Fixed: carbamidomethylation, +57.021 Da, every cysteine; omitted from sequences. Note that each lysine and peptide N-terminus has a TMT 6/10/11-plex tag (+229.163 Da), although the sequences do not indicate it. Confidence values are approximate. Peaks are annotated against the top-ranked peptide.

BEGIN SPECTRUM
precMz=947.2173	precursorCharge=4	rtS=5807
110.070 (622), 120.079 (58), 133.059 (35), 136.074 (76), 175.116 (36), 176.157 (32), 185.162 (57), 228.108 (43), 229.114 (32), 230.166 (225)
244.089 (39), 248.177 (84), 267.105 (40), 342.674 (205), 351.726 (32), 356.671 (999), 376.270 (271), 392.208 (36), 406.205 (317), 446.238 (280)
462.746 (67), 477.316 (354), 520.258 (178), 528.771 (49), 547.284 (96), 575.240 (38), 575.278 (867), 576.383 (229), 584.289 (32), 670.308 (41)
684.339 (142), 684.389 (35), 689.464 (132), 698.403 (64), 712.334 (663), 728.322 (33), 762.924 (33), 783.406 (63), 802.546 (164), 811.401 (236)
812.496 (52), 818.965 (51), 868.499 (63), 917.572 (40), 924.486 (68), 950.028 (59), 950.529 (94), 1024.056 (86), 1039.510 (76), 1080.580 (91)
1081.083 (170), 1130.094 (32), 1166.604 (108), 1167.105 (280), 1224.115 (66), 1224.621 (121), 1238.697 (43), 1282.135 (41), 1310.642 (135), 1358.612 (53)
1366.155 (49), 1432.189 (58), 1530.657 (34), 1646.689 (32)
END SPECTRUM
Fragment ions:
ion	m/z
y1	376.27
y2	477.32
y3	576.38
y4	689.46
y5	802.55
y6	917.57
y9	1238.70
y12++	818.97
y13++	868.50
y14++	950.03
y16++	1080.58
y18++	1166.60
y19++	1224.12
b2	446.24
b3	575.28
b4	712.33
b4++	356.67
b5	811.40
b5++	406.21
b6	924.49
b6++	462.75
b7	1039.51
b7++	520.26
b8++	584.29
b10++	670.31
a3	547.28
a4	684.34
a5	783.41
int(ID)	229.11
int(DQ)	244.09
int(EH)	267.11
immonium H	110.07
immonium F	120.08
immonium Y	136.07
cleaved tag	230.17
y14++ M+1	950.53
y16++ M+1	1081.08
y18++ M+1	1167.11
y19++ M+1	1224.62
Putative peptide: TDEHVIDQGDDGDNFYVIERGTYDILVTK (prob. 0.99)
Chemical formula: C161[13C]8H259N39[15N]2O57 | Theoretical neutral mass: 3784.8838 Da | Precursor error: -11.5 ppm | Share of listed intensity explained: 85% | Bond coverage: 20 of 28 | Residues the ladder does not order: T1-D2, G9-D10, G12-D13, N14-F15, I18-R20, G21-Y23

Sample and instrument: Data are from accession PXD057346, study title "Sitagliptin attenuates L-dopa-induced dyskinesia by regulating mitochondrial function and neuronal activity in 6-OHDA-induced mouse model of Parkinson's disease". The sample is from Mus musculus. Enzymatic digestion was performed using trypsin. The spectra come from Orbitrap Exploris 240, and fragmentation was by HCD.